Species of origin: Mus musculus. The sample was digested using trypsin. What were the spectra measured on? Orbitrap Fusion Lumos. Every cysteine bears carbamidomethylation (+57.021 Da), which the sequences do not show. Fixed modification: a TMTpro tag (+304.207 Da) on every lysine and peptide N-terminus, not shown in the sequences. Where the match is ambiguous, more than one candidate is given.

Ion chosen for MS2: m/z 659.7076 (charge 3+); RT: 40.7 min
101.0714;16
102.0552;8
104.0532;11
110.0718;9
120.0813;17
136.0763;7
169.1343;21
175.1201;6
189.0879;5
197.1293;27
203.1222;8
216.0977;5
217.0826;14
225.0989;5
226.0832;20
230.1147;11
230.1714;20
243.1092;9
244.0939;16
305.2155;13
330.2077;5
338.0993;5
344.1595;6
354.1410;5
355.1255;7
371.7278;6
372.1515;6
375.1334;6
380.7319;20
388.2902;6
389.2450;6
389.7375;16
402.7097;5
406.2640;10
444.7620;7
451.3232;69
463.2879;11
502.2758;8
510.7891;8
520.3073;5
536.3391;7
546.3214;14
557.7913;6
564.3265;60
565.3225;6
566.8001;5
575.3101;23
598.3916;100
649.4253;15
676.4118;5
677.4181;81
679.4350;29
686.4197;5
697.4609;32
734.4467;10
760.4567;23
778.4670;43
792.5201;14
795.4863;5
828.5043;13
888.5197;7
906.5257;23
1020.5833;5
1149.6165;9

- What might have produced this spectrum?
  TGTLTQNEMVFK
Certainty: near certain

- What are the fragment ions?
  598.3916 y2 | 677.4181 b4 | 451.3232 y1 | 778.4670 b5 | 697.4609 y3 | 760.4567 b5-H2O | 906.5257 b6 | 226.0832 internal-NE-H2O | 120.0813 immonium F | 244.0939 internal-NE | 101.0714 immonium Q | 649.4253 a4 | 546.3214 b3-H2O | 305.2155 whole tag | 828.5043 y4 | 104.0532 immonium M | 230.1147 internal-TQ | 463.2879 b2 | 406.2640 b1 | 1149.6165 b8 | 243.1092 internal-QN | 102.0552 immonium E | 888.5197 b6-H2O | 536.3391 a3 | 344.1595 internal-TQN | 372.1515 internal-QNE | 375.1334 internal-NEM | 216.0977 internal-NE-CO | 354.1410 internal-QNE-H2O

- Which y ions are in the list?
  y1, y2, y3 and y4.

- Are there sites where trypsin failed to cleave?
  Zero.